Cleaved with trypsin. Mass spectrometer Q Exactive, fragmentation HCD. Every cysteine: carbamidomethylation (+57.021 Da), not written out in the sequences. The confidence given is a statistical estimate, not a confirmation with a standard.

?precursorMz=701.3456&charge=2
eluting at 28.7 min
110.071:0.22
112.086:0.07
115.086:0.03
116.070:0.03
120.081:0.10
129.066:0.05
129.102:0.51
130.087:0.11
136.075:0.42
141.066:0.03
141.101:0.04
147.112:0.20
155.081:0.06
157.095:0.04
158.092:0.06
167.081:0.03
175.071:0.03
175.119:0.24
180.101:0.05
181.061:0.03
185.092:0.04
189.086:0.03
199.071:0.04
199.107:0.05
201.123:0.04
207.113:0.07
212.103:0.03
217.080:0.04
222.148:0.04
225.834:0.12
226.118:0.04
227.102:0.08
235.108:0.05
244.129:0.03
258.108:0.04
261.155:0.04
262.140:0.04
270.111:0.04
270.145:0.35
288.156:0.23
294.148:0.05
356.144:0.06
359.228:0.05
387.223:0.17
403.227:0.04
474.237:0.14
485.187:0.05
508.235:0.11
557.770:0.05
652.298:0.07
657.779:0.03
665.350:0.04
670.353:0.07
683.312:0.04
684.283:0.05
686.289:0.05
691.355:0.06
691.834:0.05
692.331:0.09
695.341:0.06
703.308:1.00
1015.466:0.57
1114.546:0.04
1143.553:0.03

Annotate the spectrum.
y1 147.112
y2 261.155
y4 403.227
y9 1015.466
y9²⁺ 508.235
y10 1114.546
y10²⁺ 557.770
b2 175.071
b3 288.156
b4 387.223
y1-H2O 129.102
y1-NH3 130.087
y2-NH3 244.129
b3-H2O 270.145
a4 359.228
int(PEE) 356.144
int(PEEE) 485.187
int(PEEEQA) 684.283

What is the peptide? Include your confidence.
SSIVPEEEQAANK
Certainty: confident

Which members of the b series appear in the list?
b2, b3 and b4.

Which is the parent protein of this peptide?
SWI/SNF-related matrix-associated actin-dependent regulator of chromatin subfamily E member 1 (SMARCE1, Q969G3), residues 316 to 328.